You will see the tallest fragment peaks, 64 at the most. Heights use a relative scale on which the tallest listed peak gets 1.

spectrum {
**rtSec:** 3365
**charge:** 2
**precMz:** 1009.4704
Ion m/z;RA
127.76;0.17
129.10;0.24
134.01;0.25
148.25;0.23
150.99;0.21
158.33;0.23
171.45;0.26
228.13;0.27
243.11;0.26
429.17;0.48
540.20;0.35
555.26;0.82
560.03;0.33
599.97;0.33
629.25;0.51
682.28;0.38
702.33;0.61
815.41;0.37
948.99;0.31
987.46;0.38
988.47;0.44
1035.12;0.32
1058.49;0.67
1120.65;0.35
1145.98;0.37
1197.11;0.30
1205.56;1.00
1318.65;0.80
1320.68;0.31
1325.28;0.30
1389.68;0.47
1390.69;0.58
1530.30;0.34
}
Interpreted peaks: 555.26 [y(4)+] | 702.33 [y(5)+] | 815.41 [y(6)+] | 987.46 [y(8)+] | 1058.49 [y(9)+] | 1205.56 [y(10)+] | 1318.65 [y(11)+] | 1389.68 [y(12)+] | 429.17 [b(6)+] | 629.25 [b(8)+] | 129.10 [y(1)-H2O+] | 540.20 [b(7)-H2O+] | 682.28 [b(9)-H2O+] | 243.11 [internal GAGG] | 988.47 [y(8)+ isotope] | 1390.69 [y(12)+ isotope]
Proposed peptide: AGAGGDEAALFAGDIFNMYK
P(correct): 90%
Mass error: +0.6 ppm; Bond coverage: 9 of 19; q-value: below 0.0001; Organism: Prevotella intermedia

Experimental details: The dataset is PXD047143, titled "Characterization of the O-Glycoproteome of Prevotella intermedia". Sample from Prevotella intermedia ATCC 25611 = DSM 20706. Sample details: strain: ATCC 25611. The digesting enzyme was trypsin. Instrument of acquisition: Orbitrap Fusion Lumos.